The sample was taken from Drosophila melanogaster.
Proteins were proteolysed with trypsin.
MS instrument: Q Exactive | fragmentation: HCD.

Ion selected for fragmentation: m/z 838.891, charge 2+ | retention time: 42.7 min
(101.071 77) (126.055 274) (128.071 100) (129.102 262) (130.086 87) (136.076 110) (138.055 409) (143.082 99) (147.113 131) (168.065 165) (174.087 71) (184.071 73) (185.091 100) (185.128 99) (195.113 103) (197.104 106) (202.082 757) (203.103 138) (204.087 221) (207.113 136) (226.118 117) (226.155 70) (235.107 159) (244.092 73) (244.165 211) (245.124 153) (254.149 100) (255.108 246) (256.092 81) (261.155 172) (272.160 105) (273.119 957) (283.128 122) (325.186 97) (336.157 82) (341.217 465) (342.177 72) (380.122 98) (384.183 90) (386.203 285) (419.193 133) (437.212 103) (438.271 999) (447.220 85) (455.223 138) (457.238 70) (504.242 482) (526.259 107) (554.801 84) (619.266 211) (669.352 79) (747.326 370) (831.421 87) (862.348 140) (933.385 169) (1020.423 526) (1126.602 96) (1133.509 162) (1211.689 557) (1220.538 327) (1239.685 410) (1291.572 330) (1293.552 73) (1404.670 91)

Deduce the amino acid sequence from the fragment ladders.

Precursor m/z 838.891, charge 2+, neutral mass 1675.767 Da.

y ladder from the C-terminus, baseline water + proton = 19.018:
y1 147.113: +128.095 = K
y2 261.155: +114.042 = N
y(n) 447.220: +186.065 = possibly W, or A + D, or E + G (order not shown)
y(n) 504.242: +57.022 = G
y(n) 619.266: +115.024 = D
y(n) 747.326: +128.060 = possibly Q, or A + G (order not shown)
y(n) 862.348: +115.022 = D
y(n) 933.385: +71.037 = A
y(n) 1020.423: +87.038 = S
y(n) 1133.509: +113.086 = L/I
y(n) 1220.538: +87.029 = S
y(n) 1291.572: +71.034 = A
y(n) 1404.670: +113.098 = L/I
From the end of the y ladder to the whole peptide (MH+): 272.10 = an unresolved gap

b ladder from the N-terminus, baseline proton = 1.007:
b2 202.082: +201.075 = possibly N + S (order not shown)
b3 273.119: +71.037 = A
b4 386.203: +113.084 = L/I
b5 457.238: +71.035 = A

Sequence with mass gaps: <201.075>ALASLSAD<128.060>DG<186.065>NK. Any L could be I.

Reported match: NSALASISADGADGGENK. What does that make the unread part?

201.075 = NS (calculated 201.075)
128.060 = GA (calculated 128.059)
186.065 = GE (calculated 186.064)
Peptide mass: 1675.765 Da (calculated).

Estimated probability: 0.99
What each peak is: {"129.102": "y_1-18", "130.086": "y_1-17", "147.113": "y_1", "174.087": "a_2", "184.071": "b_2-18", "185.128": "internal AL", "202.082": "b_2", "244.092": "internal EN", "245.124": "a_3", "254.149": "internal SAL-18", "255.108": "b_3-18", "256.092": "b_3-17", "261.155": "y_2", "272.160": "internal SAL", "273.119": "b_3", "386.203": "b_4", "447.220": "y_4", "457.238": "b_5", "504.242": "y_5", "526.259": "b_6-18", "619.266": "y_6", "747.326": "y_8", "862.348": "y_9", "933.385": "y_10", "1020.423": "y_11", "1133.509": "y_12", "1220.538": "y_13", "1291.572": "y_14", "1404.670": "y_15"}